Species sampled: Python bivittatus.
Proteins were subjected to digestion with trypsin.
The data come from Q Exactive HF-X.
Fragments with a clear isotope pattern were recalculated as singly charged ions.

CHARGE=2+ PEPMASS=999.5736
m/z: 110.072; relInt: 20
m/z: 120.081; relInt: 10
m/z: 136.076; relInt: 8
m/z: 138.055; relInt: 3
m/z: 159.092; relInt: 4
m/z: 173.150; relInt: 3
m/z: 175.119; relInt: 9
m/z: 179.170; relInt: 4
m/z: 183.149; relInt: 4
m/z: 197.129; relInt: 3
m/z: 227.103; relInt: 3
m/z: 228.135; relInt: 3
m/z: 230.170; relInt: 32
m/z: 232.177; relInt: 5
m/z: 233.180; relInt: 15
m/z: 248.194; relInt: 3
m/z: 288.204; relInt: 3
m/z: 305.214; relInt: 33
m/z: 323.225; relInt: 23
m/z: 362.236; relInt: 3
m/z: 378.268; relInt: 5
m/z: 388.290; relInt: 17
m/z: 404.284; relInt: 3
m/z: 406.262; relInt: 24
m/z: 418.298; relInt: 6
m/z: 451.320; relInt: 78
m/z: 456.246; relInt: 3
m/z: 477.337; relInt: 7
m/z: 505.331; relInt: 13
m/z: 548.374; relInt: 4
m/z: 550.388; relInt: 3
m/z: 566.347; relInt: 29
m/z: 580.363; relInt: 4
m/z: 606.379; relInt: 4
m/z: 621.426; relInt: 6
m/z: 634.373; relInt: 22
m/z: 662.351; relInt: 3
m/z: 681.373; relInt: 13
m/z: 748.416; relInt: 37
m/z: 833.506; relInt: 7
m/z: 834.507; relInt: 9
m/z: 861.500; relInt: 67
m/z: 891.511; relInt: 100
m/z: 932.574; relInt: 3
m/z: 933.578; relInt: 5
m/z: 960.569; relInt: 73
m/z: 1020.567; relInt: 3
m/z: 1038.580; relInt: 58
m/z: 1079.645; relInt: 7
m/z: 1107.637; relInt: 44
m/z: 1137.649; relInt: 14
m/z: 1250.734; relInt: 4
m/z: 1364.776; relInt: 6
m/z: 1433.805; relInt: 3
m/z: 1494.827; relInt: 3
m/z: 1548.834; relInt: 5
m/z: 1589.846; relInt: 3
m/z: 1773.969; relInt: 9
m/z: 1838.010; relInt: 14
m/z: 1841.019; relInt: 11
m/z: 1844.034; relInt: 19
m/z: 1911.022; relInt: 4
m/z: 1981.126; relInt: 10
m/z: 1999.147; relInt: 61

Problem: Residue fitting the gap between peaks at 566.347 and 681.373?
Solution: A residue mass of 115.027, that of aspartate (D), matches the observed gap of 115.026.

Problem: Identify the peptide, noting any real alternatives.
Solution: (tmtpro)-TVENLVFPLDDK(tmtpro) - near certain

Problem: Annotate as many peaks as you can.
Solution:
immonium F: 120.08
int NL: 228.14
intact tag: 305.21
a1: 378.27
b1: 406.26
y1: 451.32
int VENL: 456.25
a2: 477.34
b2: 505.33
y2: 566.35
a3: 606.38
b3: 634.37
y3: 681.37
b4: 748.42
a5: 833.51
b5: 861.50
y5: 891.51
a6: 932.57
b6: 960.57
y6-H2O: 1020.57
y6: 1038.58
a7: 1079.65
b7: 1107.64
y7: 1137.65
y8: 1250.73
y9: 1364.78